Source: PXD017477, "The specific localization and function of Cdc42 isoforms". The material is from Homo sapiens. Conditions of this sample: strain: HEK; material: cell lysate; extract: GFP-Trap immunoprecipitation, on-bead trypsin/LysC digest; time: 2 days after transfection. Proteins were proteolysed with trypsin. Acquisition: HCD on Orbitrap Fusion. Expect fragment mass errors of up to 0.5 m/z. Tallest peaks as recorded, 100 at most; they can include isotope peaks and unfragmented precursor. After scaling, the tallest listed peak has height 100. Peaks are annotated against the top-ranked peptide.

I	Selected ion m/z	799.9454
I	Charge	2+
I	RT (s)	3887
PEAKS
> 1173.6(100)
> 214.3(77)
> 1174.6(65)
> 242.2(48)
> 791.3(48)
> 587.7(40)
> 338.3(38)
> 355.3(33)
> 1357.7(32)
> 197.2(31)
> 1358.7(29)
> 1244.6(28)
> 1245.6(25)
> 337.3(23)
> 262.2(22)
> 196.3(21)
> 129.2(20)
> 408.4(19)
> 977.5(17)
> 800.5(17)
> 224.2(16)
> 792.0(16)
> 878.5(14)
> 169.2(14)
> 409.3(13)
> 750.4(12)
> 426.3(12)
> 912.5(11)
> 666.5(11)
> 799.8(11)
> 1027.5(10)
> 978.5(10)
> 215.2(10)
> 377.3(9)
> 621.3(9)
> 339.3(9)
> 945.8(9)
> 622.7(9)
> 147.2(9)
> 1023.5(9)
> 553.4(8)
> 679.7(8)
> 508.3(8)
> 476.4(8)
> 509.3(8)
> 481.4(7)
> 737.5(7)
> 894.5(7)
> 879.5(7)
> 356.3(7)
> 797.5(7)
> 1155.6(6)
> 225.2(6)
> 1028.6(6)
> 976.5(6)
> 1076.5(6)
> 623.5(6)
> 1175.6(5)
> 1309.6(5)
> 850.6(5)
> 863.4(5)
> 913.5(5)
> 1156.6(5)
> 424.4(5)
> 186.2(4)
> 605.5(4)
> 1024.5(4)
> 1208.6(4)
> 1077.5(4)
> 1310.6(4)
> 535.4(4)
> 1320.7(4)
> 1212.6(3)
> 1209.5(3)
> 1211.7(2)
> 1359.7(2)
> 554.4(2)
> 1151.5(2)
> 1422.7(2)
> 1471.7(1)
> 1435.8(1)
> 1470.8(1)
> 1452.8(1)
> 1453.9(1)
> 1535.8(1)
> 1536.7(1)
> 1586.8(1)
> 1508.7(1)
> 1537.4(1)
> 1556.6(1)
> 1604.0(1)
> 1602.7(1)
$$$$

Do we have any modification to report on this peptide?
The answer is no.

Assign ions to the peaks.
ion	m/z
y1 +K	147.2
y2 +D	262.2
y3 +D	377.3
y4 +M	508.3
y5 +I	621.3
y6 +E	750.4
y7 +K	878.5
y8 +V	977.5
y9 +V	1076.5
y10 +P	1173.6
y10++	587.7
y11 +A	1244.6
y11++	622.7
y12 +L	1357.7
b2 +QI	242.2
b3 +L	355.3
b4 +A	426.3
y1-H2O	129.2
y10-H2O	1155.6
b2-H2O	224.2
b3-H2O	337.3
b3-NH3	338.3
b4-H2O	408.4
b6-NH3	605.5
b12-NH3	1320.7
b13-NH3	1435.8
a2	214.3
precursor-H2O++	791.3
b3 M+1	356.3
y7 M+1	879.5
y8 M+1	978.5
y9 M+1	1077.5
y10 M+1	1174.6
y11 M+1	1245.6
y12 M+1	1358.7

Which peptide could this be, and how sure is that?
{"QILAPVVKEIMDDK": "99%"}

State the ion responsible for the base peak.
m/z 1173.6 = y10; the last 10 residues (PVVKEIMDDK), charge 1+.

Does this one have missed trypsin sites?
1, located after K8.

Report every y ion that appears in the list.
y1, y2, y3, y4, y5, y6, y7, y8, y9, y10, y11 and y12.